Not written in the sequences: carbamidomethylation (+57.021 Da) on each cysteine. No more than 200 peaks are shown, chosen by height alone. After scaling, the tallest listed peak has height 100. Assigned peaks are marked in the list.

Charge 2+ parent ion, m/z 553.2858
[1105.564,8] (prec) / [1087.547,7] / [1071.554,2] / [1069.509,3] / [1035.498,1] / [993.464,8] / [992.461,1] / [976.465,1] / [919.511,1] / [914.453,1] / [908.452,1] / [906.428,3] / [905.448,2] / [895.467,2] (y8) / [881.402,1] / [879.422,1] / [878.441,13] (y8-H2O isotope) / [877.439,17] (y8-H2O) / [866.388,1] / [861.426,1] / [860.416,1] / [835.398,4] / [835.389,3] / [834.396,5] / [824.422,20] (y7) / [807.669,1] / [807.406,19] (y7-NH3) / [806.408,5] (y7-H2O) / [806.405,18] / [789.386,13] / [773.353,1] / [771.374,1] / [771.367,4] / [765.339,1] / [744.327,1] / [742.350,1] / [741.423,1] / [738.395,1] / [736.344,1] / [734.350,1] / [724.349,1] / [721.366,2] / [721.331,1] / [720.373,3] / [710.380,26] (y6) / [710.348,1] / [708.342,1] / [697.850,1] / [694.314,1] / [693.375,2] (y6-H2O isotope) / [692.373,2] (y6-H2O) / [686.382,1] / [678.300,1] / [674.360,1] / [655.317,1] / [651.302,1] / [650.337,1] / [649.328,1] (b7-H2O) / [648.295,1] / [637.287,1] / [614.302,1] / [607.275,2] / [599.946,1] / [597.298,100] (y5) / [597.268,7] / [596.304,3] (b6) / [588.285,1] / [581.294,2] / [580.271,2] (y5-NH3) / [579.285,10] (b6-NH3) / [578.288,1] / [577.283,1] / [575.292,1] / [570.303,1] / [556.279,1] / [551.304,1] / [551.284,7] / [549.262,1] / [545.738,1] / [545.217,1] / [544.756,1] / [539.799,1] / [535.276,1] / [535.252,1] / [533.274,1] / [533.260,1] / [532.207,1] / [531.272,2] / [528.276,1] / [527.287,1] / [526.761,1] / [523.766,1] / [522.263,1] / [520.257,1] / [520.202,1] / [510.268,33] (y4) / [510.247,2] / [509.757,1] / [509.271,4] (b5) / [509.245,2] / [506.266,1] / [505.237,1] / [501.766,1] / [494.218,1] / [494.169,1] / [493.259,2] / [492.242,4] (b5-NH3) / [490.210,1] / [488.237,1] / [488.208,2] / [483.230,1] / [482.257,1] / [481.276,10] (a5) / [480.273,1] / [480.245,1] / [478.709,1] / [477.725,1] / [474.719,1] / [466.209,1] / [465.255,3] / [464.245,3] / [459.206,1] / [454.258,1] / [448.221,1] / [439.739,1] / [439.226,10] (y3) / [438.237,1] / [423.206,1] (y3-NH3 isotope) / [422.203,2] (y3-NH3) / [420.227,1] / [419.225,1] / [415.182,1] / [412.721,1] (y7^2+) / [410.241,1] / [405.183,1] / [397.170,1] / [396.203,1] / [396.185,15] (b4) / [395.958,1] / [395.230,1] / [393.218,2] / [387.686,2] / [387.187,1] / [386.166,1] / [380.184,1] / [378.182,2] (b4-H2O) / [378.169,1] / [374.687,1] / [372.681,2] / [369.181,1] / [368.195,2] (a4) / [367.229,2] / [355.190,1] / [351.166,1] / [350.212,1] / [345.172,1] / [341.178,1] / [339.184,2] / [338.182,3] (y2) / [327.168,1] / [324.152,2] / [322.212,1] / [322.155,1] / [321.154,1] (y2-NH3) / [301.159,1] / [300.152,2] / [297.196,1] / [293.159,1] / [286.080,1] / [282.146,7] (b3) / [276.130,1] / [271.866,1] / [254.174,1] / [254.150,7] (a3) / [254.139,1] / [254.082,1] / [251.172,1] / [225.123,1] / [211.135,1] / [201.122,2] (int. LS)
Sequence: N[-17.0265]LANLSATYR
Certainty: favoured, 75%
Next best: none of these - outside chance, 25%

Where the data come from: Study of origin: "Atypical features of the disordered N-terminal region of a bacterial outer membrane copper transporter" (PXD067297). The sample material stems from Caulobacter vibrioides NA1000. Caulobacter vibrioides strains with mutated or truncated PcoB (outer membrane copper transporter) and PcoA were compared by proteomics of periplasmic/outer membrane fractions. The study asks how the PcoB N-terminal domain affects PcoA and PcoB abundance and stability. The sample: strain: NA1000; medium: PYE. The peptides result from digestion with trypsin. Acquisition instrument: timsTOF Pro.